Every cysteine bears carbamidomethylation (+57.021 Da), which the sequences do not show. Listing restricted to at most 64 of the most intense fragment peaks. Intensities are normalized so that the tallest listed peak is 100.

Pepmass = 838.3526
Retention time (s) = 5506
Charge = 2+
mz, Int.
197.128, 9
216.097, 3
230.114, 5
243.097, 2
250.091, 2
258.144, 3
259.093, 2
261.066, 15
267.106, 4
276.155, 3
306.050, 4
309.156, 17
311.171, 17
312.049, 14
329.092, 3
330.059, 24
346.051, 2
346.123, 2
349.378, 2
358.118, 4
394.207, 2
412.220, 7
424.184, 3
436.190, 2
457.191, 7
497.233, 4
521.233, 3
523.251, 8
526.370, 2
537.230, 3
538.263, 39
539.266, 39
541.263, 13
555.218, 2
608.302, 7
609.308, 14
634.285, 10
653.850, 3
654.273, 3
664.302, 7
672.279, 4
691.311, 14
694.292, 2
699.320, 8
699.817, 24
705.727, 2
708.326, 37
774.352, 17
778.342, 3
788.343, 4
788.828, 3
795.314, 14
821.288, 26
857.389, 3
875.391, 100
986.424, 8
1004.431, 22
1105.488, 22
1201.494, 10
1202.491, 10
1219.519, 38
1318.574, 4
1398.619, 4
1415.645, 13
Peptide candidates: {"(carb)-GCPVNTEPSGPTCEK": "99%"}
PTMs: carbamylation on the N-terminus
Chemical formula: C66H106N20O27S2
Calculated monoisotopic mass: 1674.6978 Da
Mass error: -4.2 ppm
Share of listed intensity explained: 60%
Bonds covered: 13 of 14
Species: Homo sapiens
Neutral mass: 1674.691 Da
What each peak is:
- 276.16: y2+
- 436.19: y3+
- 537.23: y4+
- 634.29: y5+
- 691.31: y6+
- 778.34: y7+
- 875.39: y8+
- 1004.43: y9+
- 1105.49: y10+
- 1219.52: y11+
- 1318.57: y12+
- 1415.65: y13+
- 708.33: y13++
- 788.34: y14++
- 261.07: b2+
- 358.12: b3+
- 457.19: b4+
- 672.28: b6+
- 258.14: y2-H2O+
- 857.39: y8-H2O+
- 986.42: y9-H2O+
- 1201.49: y11-H2O+
- 1202.49: y11-NH3+
- 1398.62: y13-NH3+
- 699.32: y13-H2O++
- 699.82: y13-NH3++
- 654.27: b6-H2O+
- 197.13: int. PV
- 216.10: int. NT
- 311.17: int. PVN
- 412.22: int. PVNT
- 541.26: int. PVNTE

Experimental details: This one is from Homo sapiens. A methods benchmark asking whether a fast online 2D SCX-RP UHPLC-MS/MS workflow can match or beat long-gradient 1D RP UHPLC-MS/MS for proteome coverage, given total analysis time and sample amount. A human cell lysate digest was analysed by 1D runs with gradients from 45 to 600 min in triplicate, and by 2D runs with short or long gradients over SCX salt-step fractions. Sample conditions: run type: fraction series; material: cell lysate tryptic digest; method: 2D SCX-RP UHPLC-MS/MS, long gradients; fraction: SCX flow-through. Digestion enzyme: trypsin. Precursors were fragmented using HCD.